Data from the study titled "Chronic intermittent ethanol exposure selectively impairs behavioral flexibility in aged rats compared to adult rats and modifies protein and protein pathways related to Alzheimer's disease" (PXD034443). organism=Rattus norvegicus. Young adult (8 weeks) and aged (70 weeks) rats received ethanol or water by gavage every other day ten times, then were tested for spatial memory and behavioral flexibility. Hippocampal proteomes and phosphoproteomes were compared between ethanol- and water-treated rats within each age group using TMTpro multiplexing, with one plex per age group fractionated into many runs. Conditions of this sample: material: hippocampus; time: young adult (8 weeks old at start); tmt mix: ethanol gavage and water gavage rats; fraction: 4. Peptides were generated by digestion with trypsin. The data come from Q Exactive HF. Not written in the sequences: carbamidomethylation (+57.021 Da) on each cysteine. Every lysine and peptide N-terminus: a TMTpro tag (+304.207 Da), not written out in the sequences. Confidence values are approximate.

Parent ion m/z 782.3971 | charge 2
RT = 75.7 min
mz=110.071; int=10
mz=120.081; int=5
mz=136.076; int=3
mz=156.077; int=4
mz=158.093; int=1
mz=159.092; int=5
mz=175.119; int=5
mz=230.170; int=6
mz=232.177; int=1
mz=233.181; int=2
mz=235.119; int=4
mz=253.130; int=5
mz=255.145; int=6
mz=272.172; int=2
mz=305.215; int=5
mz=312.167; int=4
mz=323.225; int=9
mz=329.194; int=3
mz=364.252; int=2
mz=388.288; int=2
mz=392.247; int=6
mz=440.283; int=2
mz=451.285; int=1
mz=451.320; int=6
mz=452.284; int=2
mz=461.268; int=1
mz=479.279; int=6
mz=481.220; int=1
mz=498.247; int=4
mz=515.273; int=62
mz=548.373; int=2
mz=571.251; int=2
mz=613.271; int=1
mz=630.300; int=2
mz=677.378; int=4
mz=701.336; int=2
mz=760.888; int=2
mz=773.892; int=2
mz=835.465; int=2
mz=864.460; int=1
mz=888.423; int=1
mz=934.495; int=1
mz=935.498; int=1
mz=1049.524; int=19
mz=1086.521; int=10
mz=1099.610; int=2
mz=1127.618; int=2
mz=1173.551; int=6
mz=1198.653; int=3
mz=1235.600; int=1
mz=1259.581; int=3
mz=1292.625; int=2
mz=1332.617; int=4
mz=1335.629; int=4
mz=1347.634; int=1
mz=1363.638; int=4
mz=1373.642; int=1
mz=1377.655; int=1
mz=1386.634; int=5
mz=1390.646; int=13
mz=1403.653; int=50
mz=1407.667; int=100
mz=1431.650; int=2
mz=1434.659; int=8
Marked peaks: 515.273 is y(4), 1049.524 is b(7), 392.247 is b(1), 255.145 is y(2)-NH3, 479.279 is b(2), 159.092 is immonium W, 175.119 is y(1), 305.215 is tag ion, 498.247 is y(4)-NH3, 312.167 is y(3)-NH3, 677.378 is b(4), 329.194 is y(3), 272.172 is y(2), 773.892 is prec-NH3++, 571.251 is int(PTWAD), 701.336 is y(6), 1292.625 is b(9), 364.252 is a(1), 630.300 is y(5), 935.498 is b(6) M+1, 613.271 is y(5)-NH3, 461.268 is b(2)-H2O, 934.495 is b(6), 158.093 is y(1)-NH3, 451.285 is a(2), 1235.600 is b(8)
Sequences that fit:
- SSPTWADWGPR (prob. 99%)
Chemical formula: C65[13C]7H103N17[15N]2O20 | Bond coverage: 9 of 10 | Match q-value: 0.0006 | Neutral mass: 1562.780 Da